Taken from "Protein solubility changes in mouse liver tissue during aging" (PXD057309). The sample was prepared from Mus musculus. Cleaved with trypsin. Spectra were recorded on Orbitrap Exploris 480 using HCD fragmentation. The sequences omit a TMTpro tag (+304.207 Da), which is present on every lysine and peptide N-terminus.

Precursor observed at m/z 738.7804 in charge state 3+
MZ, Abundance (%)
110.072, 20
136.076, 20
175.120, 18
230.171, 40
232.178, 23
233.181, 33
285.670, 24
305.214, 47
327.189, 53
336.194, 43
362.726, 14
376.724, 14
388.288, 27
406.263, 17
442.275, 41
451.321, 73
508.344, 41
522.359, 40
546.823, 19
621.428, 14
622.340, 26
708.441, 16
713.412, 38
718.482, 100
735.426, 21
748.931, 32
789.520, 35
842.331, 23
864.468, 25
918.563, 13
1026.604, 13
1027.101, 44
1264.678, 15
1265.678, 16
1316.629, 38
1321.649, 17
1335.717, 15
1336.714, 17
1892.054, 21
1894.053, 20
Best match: TSELEKEAPLGK
Conf.: 0.99
Molecular formula: C80[13C]21H171N17[15N]6O30
Monoisotopic mass: 2213.3089 Da
Explained intensity: 41%
Bonds covered: 10 of 11
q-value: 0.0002
Protein match: Remodeling and spacing factor 1 (Rsf1, E9PWW9)
Position in protein: 504-515
Neutral mass: 2213.319 Da
Residues whose order the peaks leave open: S2-E3
Explained peaks:
305.214 → intact tag
406.263 → b1
451.321 → y1
508.344 → y2
621.428 → y3
622.340 → b3
713.412 → b7^2
718.482 → y4
735.426 → b4
748.931 → b8^2
789.520 → y5
864.468 → b5
918.563 → y6